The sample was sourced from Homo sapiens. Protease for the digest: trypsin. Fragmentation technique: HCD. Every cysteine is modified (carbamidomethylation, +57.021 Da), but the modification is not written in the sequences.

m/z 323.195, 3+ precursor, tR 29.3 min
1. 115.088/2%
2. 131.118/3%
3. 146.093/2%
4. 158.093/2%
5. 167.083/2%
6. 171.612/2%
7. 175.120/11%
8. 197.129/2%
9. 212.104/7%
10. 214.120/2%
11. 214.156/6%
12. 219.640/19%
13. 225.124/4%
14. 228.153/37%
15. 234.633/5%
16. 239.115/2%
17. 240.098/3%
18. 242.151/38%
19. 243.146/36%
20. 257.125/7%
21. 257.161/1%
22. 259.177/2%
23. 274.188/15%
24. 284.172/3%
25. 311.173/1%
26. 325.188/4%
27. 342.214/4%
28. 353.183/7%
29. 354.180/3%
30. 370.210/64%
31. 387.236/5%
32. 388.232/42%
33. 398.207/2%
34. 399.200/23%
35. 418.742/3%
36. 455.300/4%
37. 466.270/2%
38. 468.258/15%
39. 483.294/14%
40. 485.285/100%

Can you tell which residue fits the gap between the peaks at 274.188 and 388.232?
The two peaks differ by 114.044; this matches asparagine (N), residue mass 114.043.

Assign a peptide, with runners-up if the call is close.
IQQIPNVR (almost certain, 99%)

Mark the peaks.
175.120 -> y1 | 274.188 -> y2 | 388.232 -> y3 | 485.285 -> y4 | 243.146 -> y4^2 | 242.151 -> b2 | 370.210 -> b3 | 483.294 -> b4 | 158.093 -> y1-17 | 257.161 -> y2-17 | 468.258 -> y4-17 | 234.633 -> y4-17^2 | 225.124 -> b2-17 | 353.183 -> b3-17 | 466.270 -> b4-17 | 214.156 -> a2 | 342.214 -> a3 | 455.300 -> a4 | 212.104 -> int(PN) | 214.120 -> int(NV) | 257.125 -> int(QQ) | 311.173 -> int(PNV) | 325.188 -> int(IPN)

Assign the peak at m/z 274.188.
m/z 274.188 is y2: the last 2 residues (VR), charge 1+.

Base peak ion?
m/z 485.285 represents y4, namely the last 4 residues (PNVR), charge 1+.